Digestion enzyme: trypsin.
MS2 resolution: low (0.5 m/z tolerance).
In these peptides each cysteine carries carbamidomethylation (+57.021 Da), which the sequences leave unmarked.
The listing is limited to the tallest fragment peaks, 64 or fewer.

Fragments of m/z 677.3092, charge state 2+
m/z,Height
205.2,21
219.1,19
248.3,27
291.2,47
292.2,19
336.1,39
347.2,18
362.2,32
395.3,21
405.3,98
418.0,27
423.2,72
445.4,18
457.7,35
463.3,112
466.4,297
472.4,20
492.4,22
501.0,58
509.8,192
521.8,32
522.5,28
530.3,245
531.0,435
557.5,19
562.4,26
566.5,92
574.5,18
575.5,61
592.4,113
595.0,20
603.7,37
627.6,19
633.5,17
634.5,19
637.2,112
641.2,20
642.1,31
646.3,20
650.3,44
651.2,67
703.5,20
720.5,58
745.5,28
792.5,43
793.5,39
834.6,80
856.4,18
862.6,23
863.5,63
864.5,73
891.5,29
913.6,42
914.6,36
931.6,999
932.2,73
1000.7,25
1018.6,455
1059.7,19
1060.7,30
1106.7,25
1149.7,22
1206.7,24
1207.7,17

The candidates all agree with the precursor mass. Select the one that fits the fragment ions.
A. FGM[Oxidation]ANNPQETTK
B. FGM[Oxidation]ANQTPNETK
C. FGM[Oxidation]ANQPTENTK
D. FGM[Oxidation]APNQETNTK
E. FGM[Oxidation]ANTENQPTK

D
The number of matched b and y ions is 13 for A, 12 for B, 14 for C, 18 for D and 11 for E.

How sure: near certain, 99%
What each peak is: 248.3 is y(2) | 362.2 is y(3) | 463.3 is y(4) | 592.4 is y(5) | 720.5 is y(6) | 834.6 is y(7) | 931.6 is y(8) | 466.4 is y(8)++ | 1149.7 is y(10) | 1206.7 is y(11) | 205.2 is b(2) | 423.2 is b(4) | 634.5 is b(6) | 891.5 is b(8) | 1106.7 is b(10) | 703.5 is y(6)-NH3 | 913.6 is y(8)-H2O | 566.5 is y(10)-H2O++ | 405.3 is b(4)-H2O | 745.5 is b(7)-NH3 | 395.3 is a(4) | 492.4 is a(5) | 863.5 is a(8)